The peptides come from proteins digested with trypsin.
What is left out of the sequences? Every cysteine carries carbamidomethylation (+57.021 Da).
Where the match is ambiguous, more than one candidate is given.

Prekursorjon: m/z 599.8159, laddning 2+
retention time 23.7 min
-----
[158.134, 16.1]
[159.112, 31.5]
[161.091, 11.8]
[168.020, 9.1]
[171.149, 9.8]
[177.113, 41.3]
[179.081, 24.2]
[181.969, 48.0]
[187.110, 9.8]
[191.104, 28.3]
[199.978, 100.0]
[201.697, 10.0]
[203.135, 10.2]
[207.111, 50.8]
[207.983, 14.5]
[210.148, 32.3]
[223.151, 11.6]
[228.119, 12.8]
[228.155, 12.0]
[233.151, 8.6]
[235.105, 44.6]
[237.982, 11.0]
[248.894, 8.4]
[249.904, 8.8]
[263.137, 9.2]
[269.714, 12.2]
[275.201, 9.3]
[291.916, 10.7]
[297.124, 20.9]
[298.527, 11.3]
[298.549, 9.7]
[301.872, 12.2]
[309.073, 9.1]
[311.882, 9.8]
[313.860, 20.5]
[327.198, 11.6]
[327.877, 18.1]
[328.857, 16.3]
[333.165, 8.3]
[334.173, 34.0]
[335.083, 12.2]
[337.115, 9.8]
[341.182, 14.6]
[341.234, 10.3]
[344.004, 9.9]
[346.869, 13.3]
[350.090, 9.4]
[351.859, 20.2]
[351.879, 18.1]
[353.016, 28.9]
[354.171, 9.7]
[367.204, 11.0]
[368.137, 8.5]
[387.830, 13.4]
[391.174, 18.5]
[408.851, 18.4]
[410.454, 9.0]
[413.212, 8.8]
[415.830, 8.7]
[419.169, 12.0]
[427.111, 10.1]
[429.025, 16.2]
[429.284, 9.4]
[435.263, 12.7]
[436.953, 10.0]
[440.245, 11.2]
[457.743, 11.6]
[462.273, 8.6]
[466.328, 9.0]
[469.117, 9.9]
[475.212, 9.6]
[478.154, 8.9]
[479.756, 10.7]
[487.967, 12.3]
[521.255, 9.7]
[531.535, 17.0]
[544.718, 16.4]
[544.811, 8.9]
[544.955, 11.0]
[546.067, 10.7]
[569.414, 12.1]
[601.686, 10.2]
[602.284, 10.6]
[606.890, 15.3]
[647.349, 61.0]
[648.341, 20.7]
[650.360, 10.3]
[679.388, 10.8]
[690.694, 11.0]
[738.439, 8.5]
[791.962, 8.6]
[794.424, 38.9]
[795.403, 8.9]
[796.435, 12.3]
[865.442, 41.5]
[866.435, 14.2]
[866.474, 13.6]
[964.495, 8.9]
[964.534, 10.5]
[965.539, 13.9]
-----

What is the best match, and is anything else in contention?
AYVAFPDFLR - 98%

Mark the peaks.
y3 = 435.263 | y5 = 647.349 | y6 = 794.424 | y7 = 865.442 | y8 = 964.534 | b2 = 235.105 | b3 = 334.173 | a2 = 207.111

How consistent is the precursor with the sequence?
The theoretical m/z is 599.8164, which gives an error of -0.8 ppm.